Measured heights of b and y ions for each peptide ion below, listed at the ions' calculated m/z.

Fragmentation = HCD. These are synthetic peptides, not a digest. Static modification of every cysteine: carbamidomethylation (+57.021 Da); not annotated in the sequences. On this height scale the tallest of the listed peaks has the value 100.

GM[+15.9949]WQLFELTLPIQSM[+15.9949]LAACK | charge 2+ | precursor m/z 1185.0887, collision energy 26
m/z: 147.113 | i: 1 | assignment: y1
m/z: 205.064 | i: 3 | assignment: b2
m/z: 307.143 | i: 7 | assignment: y2
m/z: 378.181 | i: 8 | assignment: y3
m/z: 391.143 | i: 3 | assignment: b3
m/z: 449.218 | i: 7 | assignment: y4
m/z: 519.202 | i: 7 | assignment: b4
m/z: 562.302 | i: 3 | assignment: y5
m/z: 632.286 | i: 14 | assignment: b5
m/z: 709.337 | i: 2 | assignment: y6
m/z: 779.354 | i: 10 | assignment: b6
m/z: 796.369 | i: 6 | assignment: y7
m/z: 908.397 | i: 12 | assignment: b7
m/z: 924.428 | i: 5 | assignment: y8
m/z: 990.021 | i: 1 | assignment: y17^2
m/z: 1021.481 | i: 17 | assignment: b8
m/z: 1037.512 | i: 1 | assignment: y9
m/z: 1083.060 | i: 2 | assignment: y18^2
m/z: 1122.529 | i: 11 | assignment: b9
m/z: 1134.565 | i: 100 | assignment: y10
m/z: 1235.613 | i: 12 | assignment: b10
m/z: 1247.649 | i: 23 | assignment: y11
m/z: 1348.696 | i: 22 | assignment: y12
m/z: 1461.780 | i: 10 | assignment: y13
m/z: 1573.808 | i: 1 | assignment: b13
m/z: 1590.823 | i: 6 | assignment: y14
m/z: 1737.891 | i: 3 | assignment: y15
m/z: 1850.975 | i: 1 | assignment: y16

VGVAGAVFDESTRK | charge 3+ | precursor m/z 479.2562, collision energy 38
m/z: 147.113 | i: 38 | assignment: y1
m/z: 157.097 | i: 61 | assignment: b2
m/z: 256.166 | i: 14 | assignment: b3
m/z: 303.214 | i: 5 | assignment: y2
m/z: 368.185 | i: 6 | assignment: y6^2
m/z: 404.262 | i: 7 | assignment: y3
m/z: 441.719 | i: 23 | assignment: y7^2
m/z: 491.294 | i: 17 | assignment: y4
m/z: 555.283 | i: 17 | assignment: y10^2
m/z: 590.801 | i: 10 | assignment: y11^2
m/z: 620.336 | i: 48 | assignment: y5
m/z: 735.363 | i: 60 | assignment: y6
m/z: 882.432 | i: 100 | assignment: y7
m/z: 981.500 | i: 33 | assignment: y8
m/z: 1052.537 | i: 11 | assignment: y9
m/z: 1109.559 | i: 16 | assignment: y10
m/z: 1180.596 | i: 6 | assignment: y11

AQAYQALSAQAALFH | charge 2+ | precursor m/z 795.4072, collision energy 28
m/z: 136.074 | i: 7 | assignment: imm Y
m/z: 156.077 | i: 32 | assignment: y1
m/z: 200.103 | i: 86 | assignment: b2
m/z: 271.140 | i: 100 | assignment: b3
m/z: 303.145 | i: 24 | assignment: y2
m/z: 416.229 | i: 18 | assignment: y3
m/z: 434.203 | i: 31 | assignment: b4
m/z: 487.266 | i: 15 | assignment: y4
m/z: 558.303 | i: 16 | assignment: y5
m/z: 562.262 | i: 10 | assignment: b5
m/z: 578.809 | i: 3 | assignment: y11^2
m/z: 633.299 | i: 16 | assignment: b6
m/z: 660.341 | i: 4 | assignment: y12^2
m/z: 686.362 | i: 13 | assignment: y6
m/z: 746.383 | i: 9 | assignment: b7
m/z: 757.399 | i: 26 | assignment: y7
m/z: 759.889 | i: 1 | assignment: y14^2
m/z: 833.415 | i: 5 | assignment: b8
m/z: 844.431 | i: 70 | assignment: y8
m/z: 904.452 | i: 4 | assignment: b9
m/z: 957.515 | i: 55 | assignment: y9
m/z: 1028.552 | i: 64 | assignment: y10
m/z: 1103.548 | i: 2 | assignment: b11
m/z: 1156.611 | i: 32 | assignment: y11
m/z: 1174.585 | i: 2 | assignment: b12
m/z: 1319.674 | i: 27 | assignment: y12
m/z: 1390.711 | i: 25 | assignment: y13
m/z: 1434.738 | i: 2 | assignment: b14

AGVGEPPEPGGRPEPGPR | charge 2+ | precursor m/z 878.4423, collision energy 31
m/z: 175.119 | i: 4 | assignment: y1
m/z: 272.172 | i: 2 | assignment: y2
m/z: 285.156 | i: 3 | assignment: b4
m/z: 414.198 | i: 2 | assignment: b5
m/z: 426.246 | i: 57 | assignment: y4
m/z: 510.273 | i: 35 | assignment: y10^2
m/z: 574.794 | i: 1 | assignment: y11^2
m/z: 623.320 | i: 2 | assignment: y12^2
m/z: 652.341 | i: 9 | assignment: y6
m/z: 671.847 | i: 100 | assignment: y13^2
m/z: 736.368 | i: 2 | assignment: y14^2
m/z: 737.346 | i: 7 | assignment: b8
m/z: 764.879 | i: 2 | assignment: y15^2
m/z: 814.413 | i: 4 | assignment: y16^2
m/z: 1019.538 | i: 8 | assignment: y10
m/z: 1104.543 | i: 4 | assignment: b12
m/z: 1245.633 | i: 2 | assignment: y12
m/z: 1330.639 | i: 22 | assignment: b14
m/z: 1342.686 | i: 4 | assignment: y13

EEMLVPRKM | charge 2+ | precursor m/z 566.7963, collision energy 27
m/z: 150.058 | i: 3 | assignment: y1
m/z: 259.092 | i: 29 | assignment: b2
m/z: 278.153 | i: 1 | assignment: y2
m/z: 315.691 | i: 1 | assignment: y5^2
m/z: 372.233 | i: 3 | assignment: y6^2
m/z: 390.133 | i: 21 | assignment: b3
m/z: 434.254 | i: 2 | assignment: y3
m/z: 437.754 | i: 21 | assignment: y7^2
m/z: 492.271 | i: 3 | assignment: b8^2
m/z: 502.275 | i: 6 | assignment: y8^2
m/z: 503.217 | i: 12 | assignment: b4
m/z: 531.307 | i: 100 | assignment: y4
m/z: 602.285 | i: 5 | assignment: b5
m/z: 630.376 | i: 48 | assignment: y5
m/z: 743.460 | i: 33 | assignment: y6
m/z: 855.439 | i: 2 | assignment: b7
m/z: 874.500 | i: 30 | assignment: y7
m/z: 983.534 | i: 1 | assignment: b8

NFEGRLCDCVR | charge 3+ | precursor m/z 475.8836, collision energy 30
m/z: 175.119 | i: 10 | assignment: y1
m/z: 262.119 | i: 3 | assignment: b2
m/z: 274.187 | i: 2 | assignment: y2
m/z: 391.161 | i: 1 | assignment: b3
m/z: 434.218 | i: 15 | assignment: y3
m/z: 518.245 | i: 100 | assignment: y8^2
m/z: 549.245 | i: 11 | assignment: y4
m/z: 582.766 | i: 90 | assignment: y9^2
m/z: 656.300 | i: 22 | assignment: y10^2
m/z: 709.276 | i: 7 | assignment: y5
m/z: 822.360 | i: 5 | assignment: y6

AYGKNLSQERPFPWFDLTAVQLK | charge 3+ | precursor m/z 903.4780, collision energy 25
m/z: 147.113 | i: 13 | assignment: y1
m/z: 235.108 | i: 10 | assignment: b2
m/z: 260.197 | i: 15 | assignment: y2
m/z: 292.129 | i: 6 | assignment: b3
m/z: 388.255 | i: 12 | assignment: y3
m/z: 420.224 | i: 17 | assignment: b4
m/z: 534.267 | i: 18 | assignment: b5
m/z: 558.361 | i: 7 | assignment: y5
m/z: 574.296 | i: 13 | assignment: b10^2
m/z: 647.351 | i: 18 | assignment: b6
m/z: 659.364 | i: 9 | assignment: y11^2
m/z: 696.357 | i: 19 | assignment: b12^2
m/z: 734.383 | i: 9 | assignment: b7
m/z: 744.883 | i: 6 | assignment: b13^2
m/z: 772.493 | i: 10 | assignment: y7
m/z: 837.923 | i: 9 | assignment: b14^2
m/z: 859.475 | i: 19 | assignment: y14^2
m/z: 887.520 | i: 10 | assignment: y8
m/z: 911.457 | i: 15 | assignment: b15^2
m/z: 923.996 | i: 10 | assignment: y15^2
m/z: 968.971 | i: 20 | assignment: b16^2
m/z: 988.025 | i: 18 | assignment: y16^2
m/z: 1025.513 | i: 9 | assignment: b17^2
m/z: 1031.542 | i: 74 | assignment: y17^2
m/z: 1034.588 | i: 10 | assignment: y9
m/z: 1076.036 | i: 7 | assignment: b18^2
m/z: 1088.083 | i: 25 | assignment: y18^2
m/z: 1111.555 | i: 20 | assignment: b19^2
m/z: 1145.105 | i: 100 | assignment: y19^2
m/z: 1147.585 | i: 7 | assignment: b10
m/z: 1161.089 | i: 22 | assignment: b20^2
m/z: 1225.119 | i: 14 | assignment: b21^2
m/z: 1237.663 | i: 32 | assignment: y21^2
m/z: 1281.661 | i: 11 | assignment: b22^2
m/z: 1317.720 | i: 10 | assignment: y11

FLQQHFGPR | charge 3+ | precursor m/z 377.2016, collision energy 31
m/z: 175.119 | i: 22 | assignment: y1
m/z: 238.634 | i: 2 | assignment: y4^2
m/z: 261.160 | i: 8 | assignment: b2
m/z: 272.172 | i: 12 | assignment: y2
m/z: 307.164 | i: 37 | assignment: y5^2
m/z: 329.193 | i: 77 | assignment: y3
m/z: 371.193 | i: 4 | assignment: y6^2
m/z: 435.222 | i: 8 | assignment: y7^2
m/z: 476.262 | i: 100 | assignment: y4
m/z: 491.764 | i: 38 | assignment: y8^2
m/z: 613.320 | i: 73 | assignment: y5
m/z: 654.336 | i: 4 | assignment: b5
m/z: 741.379 | i: 38 | assignment: y6
m/z: 869.438 | i: 6 | assignment: y7

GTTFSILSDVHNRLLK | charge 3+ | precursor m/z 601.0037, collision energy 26
m/z: 147.113 | i: 3 | assignment: y1
m/z: 159.076 | i: 8 | assignment: b2
m/z: 260.124 | i: 1 | assignment: b3
m/z: 260.197 | i: 1 | assignment: y2
m/z: 390.746 | i: 2 | assignment: y6^2
m/z: 407.193 | i: 1 | assignment: b4
m/z: 440.280 | i: 10 | assignment: y7^2
m/z: 494.225 | i: 1 | assignment: b5
m/z: 497.793 | i: 1 | assignment: y8^2
m/z: 541.309 | i: 9 | assignment: y9^2
m/z: 597.851 | i: 28 | assignment: y10^2
m/z: 643.425 | i: 2 | assignment: y5
m/z: 654.393 | i: 25 | assignment: y11^2
m/z: 697.909 | i: 100 | assignment: y12^2
m/z: 771.444 | i: 62 | assignment: y13^2
m/z: 780.484 | i: 3 | assignment: y6
m/z: 821.967 | i: 52 | assignment: y14^2
m/z: 879.552 | i: 2 | assignment: y7
m/z: 994.579 | i: 1 | assignment: y8
m/z: 1081.611 | i: 2 | assignment: y9
m/z: 1194.695 | i: 1 | assignment: y10

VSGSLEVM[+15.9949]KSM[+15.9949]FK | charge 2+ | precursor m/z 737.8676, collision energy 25
m/z: 147.113 | i: 34 | assignment: y1
m/z: 187.108 | i: 20 | assignment: b2
m/z: 294.181 | i: 35 | assignment: y2
m/z: 331.161 | i: 23 | assignment: b4
m/z: 444.245 | i: 20 | assignment: b5
m/z: 528.249 | i: 22 | assignment: y4
m/z: 572.791 | i: 27 | assignment: y9^2
m/z: 573.288 | i: 41 | assignment: b6
m/z: 616.307 | i: 31 | assignment: y10^2
m/z: 644.817 | i: 99 | assignment: y11^2
m/z: 656.344 | i: 66 | assignment: y5
m/z: 688.333 | i: 100 | assignment: y12^2
m/z: 803.379 | i: 49 | assignment: y6
m/z: 902.447 | i: 57 | assignment: y7
m/z: 1031.490 | i: 76 | assignment: y8
m/z: 1144.574 | i: 23 | assignment: y9
m/z: 1288.628 | i: 28 | assignment: y11

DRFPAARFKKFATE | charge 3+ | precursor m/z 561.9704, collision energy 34
m/z: 148.060 | i: 79 | assignment: y1
m/z: 249.108 | i: 100 | assignment: y2
m/z: 258.632 | i: 1 | assignment: b4^2
m/z: 272.135 | i: 16 | assignment: b2
m/z: 320.145 | i: 5 | assignment: y3
m/z: 407.720 | i: 19 | assignment: b7^2
m/z: 419.204 | i: 11 | assignment: b3
m/z: 481.254 | i: 4 | assignment: b8^2
m/z: 545.301 | i: 26 | assignment: b9^2
m/z: 549.309 | i: 1 | assignment: y9^2
m/z: 584.827 | i: 2 | assignment: y10^2
m/z: 587.294 | i: 5 | assignment: b5
m/z: 595.309 | i: 6 | assignment: y5
m/z: 609.349 | i: 48 | assignment: b10^2
m/z: 633.354 | i: 18 | assignment: y11^2
m/z: 658.331 | i: 3 | assignment: b6
m/z: 682.883 | i: 29 | assignment: b11^2
m/z: 706.888 | i: 12 | assignment: y12^2
m/z: 718.401 | i: 58 | assignment: b12^2
m/z: 723.404 | i: 3 | assignment: y6
m/z: 768.925 | i: 7 | assignment: b13^2
m/z: 870.472 | i: 1 | assignment: y7

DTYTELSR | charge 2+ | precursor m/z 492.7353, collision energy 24
m/z: 175.119 | i: 9 | assignment: y1
m/z: 217.082 | i: 42 | assignment: b2
m/z: 262.151 | i: 15 | assignment: y2
m/z: 375.235 | i: 19 | assignment: y3
m/z: 380.145 | i: 4 | assignment: b3
m/z: 384.698 | i: 34 | assignment: y6^2
m/z: 481.193 | i: 6 | assignment: b4
m/z: 504.278 | i: 50 | assignment: y4
m/z: 605.325 | i: 100 | assignment: y5
m/z: 768.389 | i: 92 | assignment: y6
m/z: 869.436 | i: 4 | assignment: y7

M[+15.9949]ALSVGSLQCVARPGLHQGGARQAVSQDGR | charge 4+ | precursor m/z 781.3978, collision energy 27
m/z: 175.119 | i: 2 | assignment: y1
m/z: 219.080 | i: 27 | assignment: b2
m/z: 232.140 | i: 13 | assignment: y2
m/z: 332.164 | i: 31 | assignment: b3
m/z: 419.196 | i: 9 | assignment: b4
m/z: 518.264 | i: 2 | assignment: b5
m/z: 772.390 | i: 10 | assignment: b15^2
m/z: 783.396 | i: 7 | assignment: y22^3
m/z: 790.406 | i: 2 | assignment: y15^2
m/z: 821.091 | i: 6 | assignment: y23^3
m/z: 821.422 | i: 6 | assignment: b24^3
m/z: 850.102 | i: 9 | assignment: y24^3
m/z: 867.443 | i: 5 | assignment: y17^2
m/z: 869.109 | i: 85 | assignment: y25^3
m/z: 902.132 | i: 37 | assignment: y26^3
m/z: 926.141 | i: 4 | assignment: b27^3
m/z: 931.142 | i: 100 | assignment: y27^3
m/z: 964.484 | i: 2 | assignment: b28^3
m/z: 968.837 | i: 41 | assignment: y28^3
m/z: 992.516 | i: 3 | assignment: y29^3
m/z: 1281.163 | i: 6 | assignment: b25^2